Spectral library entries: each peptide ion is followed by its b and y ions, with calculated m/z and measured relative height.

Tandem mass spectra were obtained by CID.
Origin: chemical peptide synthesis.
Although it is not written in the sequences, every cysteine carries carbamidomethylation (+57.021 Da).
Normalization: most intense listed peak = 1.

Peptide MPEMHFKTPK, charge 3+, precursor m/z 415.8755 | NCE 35
147.113:0.01[y1] 173.110:0.01[y3 2+] 229.101:0.01[b2] 244.166:0.01[y2] 310.692:0.01[y5 2+] 313.625:0.01[b5 2+]
345.213:0.01[y3] 358.143:0.02[b3] 379.221:0.01[y6 2+] 387.159:0.02[b6 2+] 444.742:0.03[y7 2+] 451.207:0.01[b7 2+]
473.308:0.01[y4] 489.184:0.01[b4] 501.730:0.01[b8 2+] 509.263:0.07[y8 2+] 550.257:0.02[b9 2+] 557.789:1.00[y9 2+]
620.377:0.01[y5] 626.242:0.01[b5] 757.436:0.01[y6] 773.311:0.01[b6] 888.476:0.01[y7] 901.406:0.01[b7]
1002.454:0.01[b8]

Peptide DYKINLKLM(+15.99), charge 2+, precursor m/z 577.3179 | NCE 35
166.053:0.01[y1] 260.642:0.01[b4 2+] 260.662:0.01[y4 2+] 279.098:0.06[b2] 279.137:0.06[y2] 317.663:0.01[b5 2+]
317.683:0.01[y5 2+] 374.205:0.01[b6 2+] 374.225:0.01[y6 2+] 407.193:0.12[b3] 407.232:0.12[y3] 438.253:0.34[b7 2+]
438.273:0.34[y7 2+] 520.277:1.00[b4] 520.316:1.00[y4] 634.320:0.35[b5] 634.359:0.35[y5] 747.404:0.46[b6]
747.443:0.46[y6] 875.499:0.10[b7] 875.538:0.10[y7] 988.583:0.05[b8] 1038.602:0.01[y8]

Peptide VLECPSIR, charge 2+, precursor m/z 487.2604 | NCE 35
175.119:0.02[y1] 213.160:0.28[b2] 236.648:0.02[y4 2+] 288.203:0.01[y2] 316.663:0.01[y5 2+] 342.202:0.11[b3]
375.235:0.01[y3] 381.184:0.25[y6 2+] 437.726:0.14[y7 2+] 472.288:0.31[y4] 502.233:0.09[b4] 599.286:0.01[b5]
632.318:0.37[y5] 686.318:0.01[b6] 761.361:1.00[y6] 799.402:0.02[b7] 874.445:0.04[y7]

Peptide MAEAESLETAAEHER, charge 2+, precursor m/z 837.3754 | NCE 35
304.162:0.04[y2] 332.127:0.10[b3] 403.165:0.09[b4] 407.196:0.04[y7 2+] 441.220:0.32[y3] 471.717:0.05[y8 2+]
528.259:0.04[y9 2+] 532.207:0.13[b5] 570.263:0.34[y4] 619.239:0.09[b6] 636.297:0.05[y11 2+] 641.300:0.46[y5]
671.815:0.27[y12 2+] 712.337:0.38[y6] 732.323:0.11[b7] 736.337:0.30[y13 2+] 750.320:0.01[b14 2+] 771.855:0.16[y14 2+]
813.385:0.98[y7] 861.366:0.16[b8] 942.428:0.94[y8] 962.414:0.05[b9] 1033.451:0.09[b10] 1055.512:0.40[y9]
1104.488:0.13[b11] 1142.544:1.00[y10] 1233.530:0.06[b12] 1271.586:0.34[y11] 1342.623:0.15[y12] 1471.666:0.05[y13]
1499.632:0.11[b14] 1542.703:0.01[y14]

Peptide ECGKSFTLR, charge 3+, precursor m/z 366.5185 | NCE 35
175.119:0.03[y1] 195.129:0.13[y3 2+] 238.102:0.01[b4 2+] 268.663:0.09[y4 2+] 281.618:0.01[b5 2+] 288.203:0.25[y2]
290.081:0.02[b2] 312.179:0.20[y5 2+] 347.102:0.03[b3] 376.227:0.17[y6 2+] 389.251:1.00[y3] 404.737:0.69[y7 2+]
405.676:0.44[b7 2+] 462.218:0.01[b8 2+] 475.197:0.01[b4] 484.753:0.02[y8 2+] 536.319:0.05[y4] 623.351:0.03[y5]
709.297:0.01[b6]

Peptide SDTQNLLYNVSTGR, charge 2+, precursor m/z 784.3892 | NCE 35
232.140:0.03[y2] 304.114:0.01[b3] 333.188:0.12[y3] 420.220:0.49[y4] 432.173:0.02[b4] 455.243:0.01[y8 2+]
519.289:0.20[y5] 546.215:0.09[b5] 633.331:0.70[y6] 659.299:0.26[b6] 683.360:0.17[y12 2+] 772.384:0.25[b7]
796.395:1.00[y7] 909.479:0.85[y8] 935.447:0.23[b8] 1022.563:0.20[y9] 1049.490:0.06[b9] 1136.606:0.17[y10]
1148.558:0.33[b10] 1235.590:0.09[b11] 1264.664:0.02[y11] 1336.638:0.03[b12] 1365.712:0.01[y12] 1393.659:0.02[b13]

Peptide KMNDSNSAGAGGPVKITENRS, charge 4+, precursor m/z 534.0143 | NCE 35
188.601:0.01[y3 2+] 245.110:0.01[b4 2+] 253.122:0.01[y4 2+] 260.143:0.01[b2] 262.151:0.01[y2] 283.159:0.01[y7 3+]
288.626:0.01[b5 2+] 303.646:0.02[y5 2+] 316.182:0.01[y8 3+] 345.647:0.01[b6 2+] 348.533:0.03[y9 3+] 360.188:0.01[y6 2+]
367.540:0.02[y10 3+] 374.186:0.01[b3] 376.194:0.04[y3] 389.163:0.10[b7 2+] 410.226:0.08[y12 3+] 424.235:0.01[y7 2+]
424.682:0.18[b8 2+] 429.233:0.32[y13 3+] 452.913:0.14[y14 3+] 453.193:0.14[b9 2+] 472.230:0.08[b15 3+] 473.769:0.02[y8 2+]
481.923:0.08[y15 3+] 488.711:0.24[b10 2+] 489.213:0.15[b4] 505.237:0.15[y4] 509.924:0.06[b16 3+] 517.222:0.16[b11 2+]
522.296:0.49[y9 2+] 543.607:0.08[b17 3+] 545.733:0.06[b12 2+] 548.948:0.01[y17 3+] 550.807:0.20[y10 2+] 576.245:0.02[b5]
579.317:0.87[y11 2+] 586.621:0.02[b18 3+] 587.290:0.02[y18 3+] 594.259:0.02[b13 2+] 606.284:0.06[y5] 614.836:0.12[y12 2+]
625.305:0.01[y19 3+] 643.347:1.00[y13 2+] 643.793:0.99[b14 2+] 668.985:0.05[y20 3+] 676.669:0.06[b20 3+] 678.865:0.15[y14 2+]
690.288:0.05[b6] 707.841:0.10[b15 2+] 719.368:0.03[y6] 722.381:0.06[y15 2+] 764.383:0.09[b16 2+] 777.320:0.08[b7]
779.403:0.02[y16 2+] 814.907:0.01[b17 2+] 847.463:0.01[y7] 848.357:0.13[b8] 879.428:0.01[b18 2+] 880.432:0.01[y18 2+]
905.378:0.04[b9] 936.449:0.01[b19 2+] 937.454:0.01[y19 2+] 946.532:0.01[y8] 976.415:0.01[b10] 1014.500:0.01[b20 2+]
1033.437:0.01[b11] 1043.584:0.01[y9] 1090.458:0.01[b12] 1100.606:0.01[y10] 1157.627:0.01[y11] 1187.511:0.01[b13]
1285.686:0.01[y13] 1286.579:0.01[b14]

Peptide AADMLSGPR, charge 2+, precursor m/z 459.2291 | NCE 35
143.081:0.08[b2] 175.119:0.03[y1] 208.616:0.01[y4 2+] 258.108:0.24[b3] 265.158:0.01[y5 2+] 272.172:0.08[y2]
329.193:0.66[y3] 388.192:0.11[y7 2+] 389.149:0.18[b4] 416.225:1.00[y4] 502.233:0.61[b5] 529.309:0.59[y5]
589.265:0.45[b6] 646.286:0.06[b7] 660.350:0.21[y6] 743.339:0.01[b8] 775.377:0.59[y7] 846.414:0.01[y8]

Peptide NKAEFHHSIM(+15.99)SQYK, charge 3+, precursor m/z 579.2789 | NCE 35
222.116:0.01[b4 2+] 243.145:0.04[b2] 263.137:0.01[y4 2+] 310.176:0.03[y2] 314.182:0.04[b3] 364.180:0.01[b6 2+]
393.197:0.01[y6 2+] 432.709:0.11[b7 2+] 436.713:0.01[y7 2+] 438.235:0.01[y3] 443.225:0.05[b4] 476.225:0.06[b8 2+]
505.242:0.22[y8 2+] 525.267:0.04[y4] 532.767:0.03[b9 2+] 573.772:0.26[y9 2+] 590.293:0.01[b5] 606.285:0.01[b10 2+]
647.306:0.19[y10 2+] 672.302:0.04[y5] 711.827:0.13[y11 2+] 713.830:0.04[b12 2+] 727.352:0.11[b6] 747.346:1.00[y12 2+]
785.386:0.06[y6] 795.362:0.08[b13 2+] 811.393:0.03[y13 2+] 864.411:0.01[b7] 872.418:0.11[y7] 951.443:0.01[b8]
1009.477:0.03[y8] 1064.527:0.01[b9] 1146.536:0.01[y9] 1422.647:0.01[y11]